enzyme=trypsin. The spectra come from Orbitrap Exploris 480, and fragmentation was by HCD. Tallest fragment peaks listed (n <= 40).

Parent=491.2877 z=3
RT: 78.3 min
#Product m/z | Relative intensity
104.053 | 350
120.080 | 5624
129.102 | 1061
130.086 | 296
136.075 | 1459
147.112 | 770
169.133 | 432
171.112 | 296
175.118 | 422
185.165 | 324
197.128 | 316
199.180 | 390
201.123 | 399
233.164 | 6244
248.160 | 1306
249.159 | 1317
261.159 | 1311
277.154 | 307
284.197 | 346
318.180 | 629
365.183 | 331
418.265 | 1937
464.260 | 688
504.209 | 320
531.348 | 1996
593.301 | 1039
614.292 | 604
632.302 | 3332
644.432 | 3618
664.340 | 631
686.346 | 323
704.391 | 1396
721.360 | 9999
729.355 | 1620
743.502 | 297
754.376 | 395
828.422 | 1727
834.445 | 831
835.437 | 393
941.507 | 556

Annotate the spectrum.
129.102: y(1)-H2O | 130.086: y(1)-NH3 | 136.075: imm(Y) | 147.112: y(1) | 201.123: y(4)-NH3 2+ | 248.160: y(2) | 284.197: internal-LLG | 365.183: b(7) 2+ | 418.265: y(4) | 504.209: internal-PAYGD | 531.348: y(5) | 614.292: b(6)-H2O | 632.302: b(6) | 644.432: y(6) | 729.355: b(7) | 743.502: y(7) | 828.422: b(8) | 941.507: b(9)

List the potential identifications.
KPAYGDPVLLGITK
Assignment confidence: 0.99
Alternative assignments: n/a
Probable co-eluting peptide: FLGAEAFAR (2+, m/z 491.26): 175.118: y(1) | 261.159: b(2) | 318.180: b(3) | 464.260: y(4) | 593.301: y(5) | 664.340: y(6) | 721.360: y(7) | 834.445: y(8)